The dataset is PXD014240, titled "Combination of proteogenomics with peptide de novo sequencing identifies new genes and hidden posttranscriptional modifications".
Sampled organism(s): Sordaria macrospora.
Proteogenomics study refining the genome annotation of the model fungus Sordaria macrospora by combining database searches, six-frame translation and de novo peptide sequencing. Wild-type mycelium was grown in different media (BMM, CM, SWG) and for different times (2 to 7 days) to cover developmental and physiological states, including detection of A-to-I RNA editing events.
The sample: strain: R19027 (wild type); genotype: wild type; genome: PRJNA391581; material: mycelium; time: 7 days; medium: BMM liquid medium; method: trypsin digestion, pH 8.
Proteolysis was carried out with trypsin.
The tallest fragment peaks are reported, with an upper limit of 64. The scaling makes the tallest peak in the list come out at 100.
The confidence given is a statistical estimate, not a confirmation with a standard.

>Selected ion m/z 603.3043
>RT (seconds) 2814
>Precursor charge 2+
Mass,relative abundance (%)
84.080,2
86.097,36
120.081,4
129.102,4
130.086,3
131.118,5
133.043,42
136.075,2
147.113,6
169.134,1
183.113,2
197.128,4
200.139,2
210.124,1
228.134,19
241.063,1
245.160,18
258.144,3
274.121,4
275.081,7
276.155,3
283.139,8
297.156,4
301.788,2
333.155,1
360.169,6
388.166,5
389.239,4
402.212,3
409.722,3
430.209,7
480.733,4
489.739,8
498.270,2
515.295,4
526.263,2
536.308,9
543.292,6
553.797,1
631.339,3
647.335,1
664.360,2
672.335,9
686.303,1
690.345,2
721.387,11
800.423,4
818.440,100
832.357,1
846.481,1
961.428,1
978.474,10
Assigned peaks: 147.113 y1; 276.155 y2; 389.239 y3; 536.308 y4; 664.360 y5; 721.387 y6; 818.440 y7; 409.722 y7++; 978.474 y8; 489.739 y8++; 228.134 b3; 388.166 b4; 129.102 y1-H2O; 130.086 y1-NH3; 258.144 y2-H2O; 647.335 y5-NH3; 800.423 y7-H2O; 480.733 y8-H2O++; 210.124 b3-H2O; 200.139 a3; 360.169 a4; 274.121 internal-LC[Carbamidomethyl]; 283.139 internal-PGQ; 333.155 internal-GQF; 430.209 internal-PGQF; 543.292 internal-PGQFL; 672.335 internal-PGQFLE; 84.080 imm. K-NH3; 86.097 imm. L/I; 120.081 imm. F; 133.043 imm. C(cam)
Best hit: GGLC[Carbamidomethyl]PGQFLEK [99%]
Modified residues: carbamidomethylation on C4
Chemical formula: C53H84N14O16S
Calculated mass: 1204.5910 Da
From protein: TNT domain-containing protein (SMACR_01206, A0A8S8ZUK3)
Protein positions: 101-111
Taxon: Sordaria macrospora
Observed mass: 1204.594 Da
Specificity: one end was not made by the enzyme
Order not fixed by the main ion series: G1-L3